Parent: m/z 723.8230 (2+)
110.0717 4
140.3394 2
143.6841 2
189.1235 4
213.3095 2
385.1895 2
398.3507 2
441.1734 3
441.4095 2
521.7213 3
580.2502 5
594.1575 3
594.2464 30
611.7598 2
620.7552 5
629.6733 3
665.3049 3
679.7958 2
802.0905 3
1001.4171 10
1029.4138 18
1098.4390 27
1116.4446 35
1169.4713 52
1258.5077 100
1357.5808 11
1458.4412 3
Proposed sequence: [+42.0106]-SSSHSRC[+57.0215]GQSAAVA
Confidence: 90%
Formula: C55H91N21O23S | Calculated mass: 1445.6317 Da | Mass error: -0.2 ppm | Bonds covered: 6 of 13 | Source protein: Filamin-A (Flna, Q8BTM8) | Position in protein: 2-15 | Residues the ladder does not order: S1-H4, S5-Q9
Explained peaks: b_12 1258.51 | b_11-18 1169.47 | b_10 1116.44 | b_11^2+ 594.25 | b_10-18 1098.44 | b_9 1029.41 | b_13 1357.58 | a_9 1001.42 | b_12-18^2+ 620.76 | H immonium 110.07 | y_2 189.12 | b_4 441.17

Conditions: Sample organism: Mus musculus. Was there a digestion step? No, the peptides were measured without protease treatment. The measurements were made on Q Exactive.